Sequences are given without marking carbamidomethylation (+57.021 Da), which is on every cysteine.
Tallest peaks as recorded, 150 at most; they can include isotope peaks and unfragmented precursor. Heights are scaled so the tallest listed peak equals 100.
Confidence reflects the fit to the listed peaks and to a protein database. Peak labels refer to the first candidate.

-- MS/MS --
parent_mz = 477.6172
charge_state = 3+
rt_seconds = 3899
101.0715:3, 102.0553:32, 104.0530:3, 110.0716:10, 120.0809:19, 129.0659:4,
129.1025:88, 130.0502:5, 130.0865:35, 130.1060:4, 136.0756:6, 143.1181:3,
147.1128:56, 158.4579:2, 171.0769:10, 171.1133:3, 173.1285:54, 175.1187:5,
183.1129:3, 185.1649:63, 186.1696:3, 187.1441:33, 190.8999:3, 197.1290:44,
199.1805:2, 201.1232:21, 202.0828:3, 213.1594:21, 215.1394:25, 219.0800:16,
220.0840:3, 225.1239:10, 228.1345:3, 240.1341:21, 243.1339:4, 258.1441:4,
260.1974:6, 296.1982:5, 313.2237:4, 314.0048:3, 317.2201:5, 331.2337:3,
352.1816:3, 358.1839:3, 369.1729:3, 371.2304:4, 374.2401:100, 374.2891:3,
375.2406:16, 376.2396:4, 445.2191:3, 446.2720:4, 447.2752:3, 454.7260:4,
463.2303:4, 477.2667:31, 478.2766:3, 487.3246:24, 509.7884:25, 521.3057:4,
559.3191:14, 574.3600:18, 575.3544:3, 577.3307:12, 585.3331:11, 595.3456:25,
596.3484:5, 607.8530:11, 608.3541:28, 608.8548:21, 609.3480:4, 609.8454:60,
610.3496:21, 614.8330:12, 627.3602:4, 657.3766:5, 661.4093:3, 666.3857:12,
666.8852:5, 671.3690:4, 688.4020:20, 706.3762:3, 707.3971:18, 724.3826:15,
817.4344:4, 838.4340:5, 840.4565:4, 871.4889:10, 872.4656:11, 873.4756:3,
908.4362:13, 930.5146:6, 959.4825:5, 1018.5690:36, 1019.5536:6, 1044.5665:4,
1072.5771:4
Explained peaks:
147.1128 y1
260.1974 y2
331.2337 y3
871.4889 y8
1018.5690 y9
509.7884 y9²⁺
559.3191 y10²⁺
609.8454 y11²⁺
666.3857 y12²⁺
213.1594 b2
129.1025 y1-H2O
130.0865 y1-NH3
313.2237 y3-H2O
657.3766 y12-H2O²⁺
296.1982 b3-H2O
185.1649 a2
102.0553 immonium E
120.0809 immonium F
130.1060 y1-H2O+i
186.1696 a2+i
610.3496 y11²⁺+i
666.8852 y12²⁺+i
Sequence: VLTVFGTRPEAIK, 0.99
Modified residues: none
Chemical formula: C66H111N17O18
Mass error: +0.3 ppm
Bonds covered: 8 of 12
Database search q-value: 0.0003
Protein: UDP-N-acetylglucosamine 2-epimerase (wecB, Q8XAR8)
Position in protein: 3-15
Species: Escherichia coli
Probably mixed in: ELEKLENSLGGIK, 3+, precursor 477.27. Ions: b2 243.1339, y3 317.2201, y4 374.2401, y5 487.3246, y7 688.4020

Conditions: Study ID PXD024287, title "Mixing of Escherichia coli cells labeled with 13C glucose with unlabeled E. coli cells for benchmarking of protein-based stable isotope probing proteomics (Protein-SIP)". organism=Escherichia coli. Sample details: strain: K-12; material: cell pellet; medium: M9 minimal medium with glucose. Cleaved with trypsin. Note that the data were acquired on Q Exactive Plus with HCD fragmentation.